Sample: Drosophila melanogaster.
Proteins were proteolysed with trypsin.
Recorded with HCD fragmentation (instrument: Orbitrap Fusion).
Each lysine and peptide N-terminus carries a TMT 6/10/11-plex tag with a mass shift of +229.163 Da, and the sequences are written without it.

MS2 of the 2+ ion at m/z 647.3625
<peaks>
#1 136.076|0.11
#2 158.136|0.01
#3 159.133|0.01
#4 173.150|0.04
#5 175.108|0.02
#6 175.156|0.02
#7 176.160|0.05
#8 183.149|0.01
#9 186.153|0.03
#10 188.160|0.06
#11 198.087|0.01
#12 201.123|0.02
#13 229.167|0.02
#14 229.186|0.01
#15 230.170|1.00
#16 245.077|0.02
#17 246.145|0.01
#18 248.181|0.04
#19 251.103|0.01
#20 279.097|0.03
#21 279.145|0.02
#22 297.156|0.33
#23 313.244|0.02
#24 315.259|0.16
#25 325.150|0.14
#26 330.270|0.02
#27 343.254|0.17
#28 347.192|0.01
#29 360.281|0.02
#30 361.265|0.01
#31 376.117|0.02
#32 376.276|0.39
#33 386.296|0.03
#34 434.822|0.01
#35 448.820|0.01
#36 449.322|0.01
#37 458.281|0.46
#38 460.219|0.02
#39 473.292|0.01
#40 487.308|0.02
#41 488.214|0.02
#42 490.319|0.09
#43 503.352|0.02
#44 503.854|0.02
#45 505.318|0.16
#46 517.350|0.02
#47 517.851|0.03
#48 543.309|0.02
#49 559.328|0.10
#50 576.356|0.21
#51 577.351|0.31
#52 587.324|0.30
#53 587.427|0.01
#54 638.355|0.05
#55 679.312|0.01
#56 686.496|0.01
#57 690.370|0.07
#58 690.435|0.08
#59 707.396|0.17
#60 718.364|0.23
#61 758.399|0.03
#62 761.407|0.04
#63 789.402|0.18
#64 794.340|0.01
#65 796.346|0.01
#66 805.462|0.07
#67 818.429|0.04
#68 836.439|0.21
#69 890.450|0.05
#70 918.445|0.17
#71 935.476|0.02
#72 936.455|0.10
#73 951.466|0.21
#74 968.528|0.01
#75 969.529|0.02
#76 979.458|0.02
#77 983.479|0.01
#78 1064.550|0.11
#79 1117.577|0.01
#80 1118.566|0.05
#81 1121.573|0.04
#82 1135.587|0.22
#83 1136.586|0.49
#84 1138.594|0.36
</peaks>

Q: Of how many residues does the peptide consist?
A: Residue count: 7.

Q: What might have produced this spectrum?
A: LDEMAEK
Match confidence: 99%

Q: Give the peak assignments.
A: 230.170: tag ion, 458.281: b2, 376.276: y1, 587.324: b3, 718.364: b4, 836.439: y5, 576.356: y3, 951.466: y6, 789.402: b5, 918.445: b6, 343.254: b1, 707.396: y4, 315.259: a1, 505.318: y2, 559.328: a3, 690.370: y4-NH3, 890.450: a6, 638.355: precursor-H2O++, 761.407: a5, 818.429: y5-H2O, 245.077: internal-DE, 487.308: y2-H2O, 376.117: internal-DEM